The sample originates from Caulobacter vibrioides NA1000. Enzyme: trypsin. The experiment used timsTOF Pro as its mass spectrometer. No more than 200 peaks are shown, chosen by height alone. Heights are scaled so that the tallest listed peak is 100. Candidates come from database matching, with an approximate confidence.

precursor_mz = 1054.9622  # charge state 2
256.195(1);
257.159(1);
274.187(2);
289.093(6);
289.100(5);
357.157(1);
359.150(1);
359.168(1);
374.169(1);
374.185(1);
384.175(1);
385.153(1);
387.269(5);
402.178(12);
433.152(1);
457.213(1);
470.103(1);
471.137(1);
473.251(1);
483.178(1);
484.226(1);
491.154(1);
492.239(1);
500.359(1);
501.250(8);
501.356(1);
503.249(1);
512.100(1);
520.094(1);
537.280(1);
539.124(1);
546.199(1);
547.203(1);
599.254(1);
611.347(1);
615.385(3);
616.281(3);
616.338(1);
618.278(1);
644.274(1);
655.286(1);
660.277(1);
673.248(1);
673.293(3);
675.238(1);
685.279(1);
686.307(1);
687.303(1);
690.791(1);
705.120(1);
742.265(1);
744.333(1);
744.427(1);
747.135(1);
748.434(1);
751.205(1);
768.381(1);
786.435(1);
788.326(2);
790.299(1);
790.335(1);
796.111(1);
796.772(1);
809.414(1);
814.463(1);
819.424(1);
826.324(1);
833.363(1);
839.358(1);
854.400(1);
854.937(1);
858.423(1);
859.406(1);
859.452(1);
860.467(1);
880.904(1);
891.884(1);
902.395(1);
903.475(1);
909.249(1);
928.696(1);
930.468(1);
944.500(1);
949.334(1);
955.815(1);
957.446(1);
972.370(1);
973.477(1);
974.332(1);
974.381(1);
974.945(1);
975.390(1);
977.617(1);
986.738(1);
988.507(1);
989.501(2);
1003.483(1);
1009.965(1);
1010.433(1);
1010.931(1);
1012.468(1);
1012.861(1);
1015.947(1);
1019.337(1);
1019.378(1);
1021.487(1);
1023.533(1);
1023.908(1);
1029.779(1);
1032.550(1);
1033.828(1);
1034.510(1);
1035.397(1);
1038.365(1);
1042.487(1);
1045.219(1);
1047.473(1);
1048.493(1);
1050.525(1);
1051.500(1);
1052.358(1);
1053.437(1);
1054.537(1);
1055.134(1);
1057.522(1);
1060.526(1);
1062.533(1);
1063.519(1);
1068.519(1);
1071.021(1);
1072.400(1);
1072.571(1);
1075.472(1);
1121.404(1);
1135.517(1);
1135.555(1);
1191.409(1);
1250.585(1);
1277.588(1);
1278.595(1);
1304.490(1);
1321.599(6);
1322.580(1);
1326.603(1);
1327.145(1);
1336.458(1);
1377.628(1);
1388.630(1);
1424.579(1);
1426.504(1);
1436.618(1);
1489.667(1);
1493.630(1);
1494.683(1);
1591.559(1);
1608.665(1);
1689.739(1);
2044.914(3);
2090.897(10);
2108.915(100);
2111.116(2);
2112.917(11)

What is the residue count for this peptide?
Number of residues: 18.

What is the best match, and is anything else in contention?
1) C[Carbamidomethyl]QIVDGDADM[Oxidation]EDEDLIVR (99%)

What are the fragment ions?
274.19	y2+
387.27	y3+
500.36	y4+
615.39	y5+
744.43	y6+
859.45	y7+
988.51	y8+
1135.52	y9+
1321.60	y11+
1436.62	y12+
1493.63	y13+
1608.67	y14+
974.95	y17++
289.09	b2+
402.18	b3+
501.25	b4+
616.28	b5+
673.29	b6+
788.33	b7+
974.38	b9+
1121.40	b10+
257.16	y2-NH3+
1689.74	y15-H2O+
902.40	y16-NH3++
384.18	b3-H2O+
385.15	b3-NH3+
484.23	b4-NH3+
599.25	b5-NH3+
655.29	b6-H2O+
1591.56	b14-H2O+
374.19	a3+
473.25	a4+
2108.92	precursor+
975.39	b9+ isotope

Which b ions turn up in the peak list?
b2, b3, b4, b5, b6, b7, b9 and b10.

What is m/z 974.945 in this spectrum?
m/z 974.945 corresponds to y17++, i.e. the last 17 residues (QIVDGDADMEDEDLIVR), charge 2+.

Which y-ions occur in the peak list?
y2, y3, y4, y5, y6, y7, y8, y9, y11, y12, y13, y14 and y17.

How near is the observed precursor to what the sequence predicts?
Error +2.9 ppm vs. calculated m/z 1054.9592.